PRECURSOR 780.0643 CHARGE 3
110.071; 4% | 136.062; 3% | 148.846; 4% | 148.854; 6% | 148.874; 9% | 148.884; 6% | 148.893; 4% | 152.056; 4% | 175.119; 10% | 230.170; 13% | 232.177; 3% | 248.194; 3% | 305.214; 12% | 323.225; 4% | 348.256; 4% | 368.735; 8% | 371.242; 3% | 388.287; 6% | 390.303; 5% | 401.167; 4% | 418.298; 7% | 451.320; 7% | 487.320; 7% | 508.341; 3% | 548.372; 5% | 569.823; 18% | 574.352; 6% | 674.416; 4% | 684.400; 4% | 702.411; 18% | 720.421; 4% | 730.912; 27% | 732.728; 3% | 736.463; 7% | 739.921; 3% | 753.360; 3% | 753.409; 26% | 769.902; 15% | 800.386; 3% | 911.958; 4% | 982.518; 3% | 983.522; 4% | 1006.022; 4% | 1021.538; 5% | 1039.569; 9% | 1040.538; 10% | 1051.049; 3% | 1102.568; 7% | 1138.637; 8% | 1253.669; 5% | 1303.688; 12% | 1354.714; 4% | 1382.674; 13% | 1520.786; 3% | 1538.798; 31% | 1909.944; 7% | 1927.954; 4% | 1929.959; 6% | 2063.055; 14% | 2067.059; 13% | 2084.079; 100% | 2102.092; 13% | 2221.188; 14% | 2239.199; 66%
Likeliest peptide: [TMTpro]-LS[Phospho]SQPSTDVSTDK[TMTpro]ER - favoured, 80% or [TMTpro]-LSS[Phospho]QPSTDVSTDK[TMTpro]ER - outside chance, 15%
The peaks do not settle the modification site.
Source protein: Biorientation of chromosomes in cell division protein 1-like 1 (Bod1l, E9Q6J5)
Position in protein: 235-249
Protein's organism: Mus musculus
Identified fragments, assuming the first: 175.119 is y1+ | 736.463 is y3+ | 368.735 is y3++ | 1039.569 is y6+ | 1138.637 is y7+ | 569.823 is y7++ | 1253.669 is y8+ | 1354.714 is y9+ | 1538.798 is y11+ | 769.902 is y11++ | 418.298 is b1+ | 800.386 is b4+ | 1520.786 is y11-H2O+ | 911.958 is y14-H3PO4++ | 487.320 is b2-H3PO4+ | 574.352 is b3-H3PO4+ | 702.411 is b4-H3PO4+ | 1102.568 is b8-H3PO4+ | 390.303 is a1+ | 401.167 is int. PSTD | 305.214 is tag ion

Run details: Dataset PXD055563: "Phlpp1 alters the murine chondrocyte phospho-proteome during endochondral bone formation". The sample analysed here came from Mus musculus. The sample: material: chondrocytes; extract: phosphopeptide enriched (Fe-NTA); fraction: 03. The proteins were cleaved with trypsin. Acquired on Orbitrap Fusion Lumos.